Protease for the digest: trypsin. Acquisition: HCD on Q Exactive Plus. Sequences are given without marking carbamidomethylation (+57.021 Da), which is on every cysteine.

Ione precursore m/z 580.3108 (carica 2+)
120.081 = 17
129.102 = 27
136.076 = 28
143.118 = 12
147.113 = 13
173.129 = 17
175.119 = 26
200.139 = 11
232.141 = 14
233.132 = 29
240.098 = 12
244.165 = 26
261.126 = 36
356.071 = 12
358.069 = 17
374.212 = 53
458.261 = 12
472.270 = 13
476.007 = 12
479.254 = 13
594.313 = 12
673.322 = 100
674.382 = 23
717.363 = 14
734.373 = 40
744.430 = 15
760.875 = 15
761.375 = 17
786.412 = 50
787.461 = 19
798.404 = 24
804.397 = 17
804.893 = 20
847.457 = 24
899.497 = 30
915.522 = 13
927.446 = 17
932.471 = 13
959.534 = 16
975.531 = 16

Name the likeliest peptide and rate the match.
M(+15.99)LLLPSAADGR (confident, 99%)

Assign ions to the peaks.
175.119 y1, 232.141 y2, 233.132 a2, 261.126 b2, 374.212 b3, 673.322 y7, 786.412 y8, 899.497 y9

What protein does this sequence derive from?
DnaJ homolog subfamily C member 2 (DNAJC2, Q99543), residues 1 to 11.

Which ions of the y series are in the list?
y1, y2, y7, y8 and y9.